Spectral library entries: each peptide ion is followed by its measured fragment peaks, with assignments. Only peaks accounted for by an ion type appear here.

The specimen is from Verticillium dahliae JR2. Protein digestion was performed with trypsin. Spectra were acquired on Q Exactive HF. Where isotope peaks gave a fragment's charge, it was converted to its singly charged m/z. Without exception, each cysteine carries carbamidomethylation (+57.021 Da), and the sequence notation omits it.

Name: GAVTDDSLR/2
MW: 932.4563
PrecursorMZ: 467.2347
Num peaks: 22
72.081 100 imm(V)
74.061 6 imm(T)
86.097 12 imm(L/I)
101.071 21 a_2
112.087 1 imm(R-NH3)
129.066 14 b_2
158.091 1 y_1-NH3
173.129 13 int(VT-CO)
175.119 17 y_1
183.113 14 int(VT-H2O)
200.139 2 a_3
201.123 12 int(VT)
217.081 2 int(TD)
228.134 11 b_3
288.202 1 y_2
329.182 2 b_4
375.235 20 y_3
394.200 2 y_7-H2O²⁺
490.261 25 y_4
605.291 37 y_5
706.336 87 y_6
805.404 11 y_7
Probability correct: 99%

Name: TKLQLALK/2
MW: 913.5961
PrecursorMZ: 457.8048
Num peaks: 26
74.061 6 a_1
84.045 7 imm(Q-NH3)
84.081 15 imm(K-NH3)
86.097 24 imm(L/I)
101.071 4 imm(Q)
129.102 100 y_1-H2O
130.087 10 y_1-NH3
147.113 21 y_1
212.140 5 b_2-H2O
230.151 12 b_2
242.187 2 y_2-H2O
260.197 7 y_2
298.212 1 int(LAL)
313.187 4 int(QLA)
325.223 2 b_3-H2O
331.233 5 y_3
343.234 4 b_3
355.235 4 int(LQL)
398.769 3 y_7-NH3²⁺
426.272 7 int(LQLA)
444.318 5 y_4
555.354 3 y_5-NH3
572.378 6 y_5
655.408 1 b_6
685.463 41 y_6
813.555 9 y_7
Probability correct: 99%